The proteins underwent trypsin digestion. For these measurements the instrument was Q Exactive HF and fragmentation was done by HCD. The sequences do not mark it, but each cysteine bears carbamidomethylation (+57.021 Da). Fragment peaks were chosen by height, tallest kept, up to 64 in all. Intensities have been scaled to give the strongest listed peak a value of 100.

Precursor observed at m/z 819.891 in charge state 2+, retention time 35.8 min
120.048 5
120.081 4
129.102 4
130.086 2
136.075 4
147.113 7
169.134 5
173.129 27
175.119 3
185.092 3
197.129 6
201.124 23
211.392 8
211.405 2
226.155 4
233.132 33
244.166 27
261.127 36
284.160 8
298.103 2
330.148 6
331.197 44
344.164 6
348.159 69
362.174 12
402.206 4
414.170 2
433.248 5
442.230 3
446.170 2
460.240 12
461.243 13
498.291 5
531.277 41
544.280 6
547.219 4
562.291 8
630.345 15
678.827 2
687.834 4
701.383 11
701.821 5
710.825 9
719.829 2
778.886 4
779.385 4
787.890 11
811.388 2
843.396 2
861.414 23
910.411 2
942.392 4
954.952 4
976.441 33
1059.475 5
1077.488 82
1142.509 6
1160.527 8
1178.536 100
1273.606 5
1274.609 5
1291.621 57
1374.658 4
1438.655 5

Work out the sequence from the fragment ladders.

With a charge of 2+, the precursor at m/z 819.891 amounts to 1637.767 Da as a neutral molecule.

y series | from C-terminus | start H2O + H+ (19.018):
y1 147.113: +128.095 = K
y2 244.166: +97.053 = P
y3 331.197: +87.031 = S
y4 460.240: +129.043 = E
y5 531.277: +71.037 = A
y6 630.345: +99.068 = V
y7 701.383: +71.038 = A
y8 861.414: +160.031 = C(+57.02)
y9 976.441: +115.027 = D
y10 1077.488: +101.047 = T
y11 1178.536: +101.048 = T
y12 1291.621: +113.085 = L/I
y13 1438.655: +147.034 = M(+15.99)
Going from the last y ion to the whole peptide (MH+): 200.12 = a gap (could be L/I + S, or T + V, in either order)

b series, read from the N-terminus, beginning at a proton (1.007):
b2 201.124: +200.117 = a gap (could be L/I + S, or T + V, in either order)
b3 348.159: +147.035 = M(+15.99)
b4 461.243: +113.084 = L/I
b5 562.291: +101.048 = T

What the steps support is {200.117}M(ox)LTTDCAVAESPK; they leave the rest open. Mass does not tell L from I, so L stands for either.

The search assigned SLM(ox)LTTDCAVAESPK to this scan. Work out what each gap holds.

200.117 Da is SL, whose residues add up to 200.116.
Peptide mass: 1637.764 Da (calculated).

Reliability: firm
Peak labels:
1178.536 → y11
1077.488 → y10
348.159 → b3
1291.621 → y12
331.197 → y3
531.277 → y5
261.127 → internal-LM(ox)
233.132 → internal-LM(ox)-CO
976.441 → y9
244.166 → y2
173.129 → a2
861.414 → y8
201.124 → b2
630.345 → y6
461.243 → b4
362.174 → internal-M(ox)LT
460.240 → y4
701.383 → y7
787.890 → prec-CH4SO++
710.825 → y13-H2O++
284.160 → b3-CH4SO
1160.527 → y11-H2O
562.291 → b5
147.113 → y1
330.148 → b3-H2O
344.164 → internal-M(ox)LT-H2O
544.280 → b5-H2O
498.291 → b5-CH4SO
1438.655 → y13
1059.475 → y10-H2O
1274.609 → y12-H2O isotope
1273.606 → y12-H2O
433.248 → a4
687.834 → y13-CH4SO++
226.155 → y2-H2O
129.102 → y1-H2O
1374.658 → y13-CH4SO
442.230 → y4-H2O
185.092 → internal-SP
446.170 → internal-DCAV
843.396 → y8-H2O
130.086 → y1-NH3
719.829 → y13++